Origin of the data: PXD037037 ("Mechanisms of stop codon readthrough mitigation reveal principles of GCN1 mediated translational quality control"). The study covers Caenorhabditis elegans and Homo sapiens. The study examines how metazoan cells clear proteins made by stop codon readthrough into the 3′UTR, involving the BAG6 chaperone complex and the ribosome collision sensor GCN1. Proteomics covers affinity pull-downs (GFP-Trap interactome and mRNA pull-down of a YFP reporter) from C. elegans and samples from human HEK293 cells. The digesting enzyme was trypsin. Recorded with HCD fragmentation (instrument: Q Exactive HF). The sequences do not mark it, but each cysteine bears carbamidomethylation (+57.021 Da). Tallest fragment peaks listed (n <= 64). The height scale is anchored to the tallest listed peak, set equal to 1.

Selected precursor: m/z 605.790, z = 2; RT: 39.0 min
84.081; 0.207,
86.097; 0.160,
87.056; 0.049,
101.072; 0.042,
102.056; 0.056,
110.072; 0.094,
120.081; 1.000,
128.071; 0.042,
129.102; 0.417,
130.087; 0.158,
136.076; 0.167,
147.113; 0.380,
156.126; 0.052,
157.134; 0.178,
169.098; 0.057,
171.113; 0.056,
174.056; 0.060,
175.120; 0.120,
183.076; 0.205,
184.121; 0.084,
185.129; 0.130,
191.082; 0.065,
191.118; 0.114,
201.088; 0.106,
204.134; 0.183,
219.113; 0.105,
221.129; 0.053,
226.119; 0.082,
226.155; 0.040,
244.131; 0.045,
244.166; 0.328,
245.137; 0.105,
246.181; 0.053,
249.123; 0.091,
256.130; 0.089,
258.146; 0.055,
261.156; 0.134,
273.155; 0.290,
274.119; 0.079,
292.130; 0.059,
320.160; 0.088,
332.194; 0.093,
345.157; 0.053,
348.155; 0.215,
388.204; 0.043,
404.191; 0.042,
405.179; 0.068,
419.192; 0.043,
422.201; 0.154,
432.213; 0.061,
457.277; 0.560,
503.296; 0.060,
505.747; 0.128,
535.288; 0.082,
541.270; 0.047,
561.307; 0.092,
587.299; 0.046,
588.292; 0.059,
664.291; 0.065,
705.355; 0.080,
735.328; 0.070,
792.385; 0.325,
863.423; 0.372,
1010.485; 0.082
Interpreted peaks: 84.081 -> imm(K-NH3), 102.056 -> a1, 120.081 -> imm(F), 129.102 -> y1-H2O, 130.087 -> y1-NH3, 147.113 -> y1, 183.076 -> b2-H2O, 201.088 -> b2, 258.146 -> y2-H2O, 320.160 -> a3, 348.155 -> b3, 419.192 -> b4, 432.213 -> y8(2+), 503.296 -> y4, 505.747 -> y9(2+), 541.270 -> y10(2+), 705.355 -> y6, 792.385 -> y7, 863.423 -> y8, 1010.485 -> y9
ID: (ac)-SAFASSDRAEK 99%
Modified residues: acetylation on the N-terminus
Elemental formula: C50H79N15O20
Theoretical neutral mass: 1209.5626 Da
Bonds covered: 7 of 10
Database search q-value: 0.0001
Protein: CPN-1 (cpn-1, G5EFB5)
Organism: Caenorhabditis elegans
Observed mass: 1209.565 Da